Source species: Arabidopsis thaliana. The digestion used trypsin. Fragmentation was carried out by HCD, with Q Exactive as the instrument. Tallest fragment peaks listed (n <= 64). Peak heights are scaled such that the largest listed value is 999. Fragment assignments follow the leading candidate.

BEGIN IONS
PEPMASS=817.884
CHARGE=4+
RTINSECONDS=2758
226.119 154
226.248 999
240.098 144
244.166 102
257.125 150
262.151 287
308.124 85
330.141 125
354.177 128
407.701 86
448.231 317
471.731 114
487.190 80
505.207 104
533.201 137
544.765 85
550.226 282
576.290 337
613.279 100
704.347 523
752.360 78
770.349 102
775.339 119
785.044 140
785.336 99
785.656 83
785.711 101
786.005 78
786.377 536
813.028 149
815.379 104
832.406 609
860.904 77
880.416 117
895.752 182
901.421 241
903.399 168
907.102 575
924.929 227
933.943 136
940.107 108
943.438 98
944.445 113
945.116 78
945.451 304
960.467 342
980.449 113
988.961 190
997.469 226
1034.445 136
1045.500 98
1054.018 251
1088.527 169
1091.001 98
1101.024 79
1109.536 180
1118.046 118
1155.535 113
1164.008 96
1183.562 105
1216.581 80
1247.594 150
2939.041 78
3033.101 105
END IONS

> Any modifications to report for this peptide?
No, nothing to report.

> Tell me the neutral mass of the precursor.
Neutral mass: 3267.507 Da; formula: (m/z − 1.00728) × 4.

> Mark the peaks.
262.151 → y2 +SR
448.231 → y3 +W
576.290 → y4 +Q
704.347 → y5 +Q
832.406 → y6 +Q
960.467 → y7 +Q
1088.527 → y8 +Q
544.765 → y8(2+)
1216.581 → y9 +Q
997.469 → y15(2+)
1054.018 → y16(2+) +L
1118.046 → y17(2+) +Q
1183.562 → y18(2+) +M
1247.594 → y19(2+) +Q
907.102 → y21(3+) +PQ
945.116 → y22(3+) +N
308.124 → b3 +GYS
550.226 → b5 +QN
775.339 → b7 +PQ
903.399 → b8 +Q
1034.445 → b9 +M
1091.001 → b18(2+)
815.379 → y6-NH3
407.701 → y6-H2O(2+)
943.438 → y7-NH3
471.731 → y7-H2O(2+)
860.904 → y13-NH3(2+)
924.929 → y14-NH3(2+)
988.961 → y15-NH3(2+)
1045.500 → y16-NH3(2+)
1109.536 → y17-NH3(2+)
533.201 → b5-NH3
226.119 → internal-PQ
257.125 → internal-QQ
330.141 → internal-SQN
354.177 → internal-PQQ
613.279 → internal-PQQMQ
944.445 → y7-NH3 isotope

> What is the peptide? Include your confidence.
GYSQNPQQMQLQQQHQQQQQQQQWSR
Reliability: secure, 99%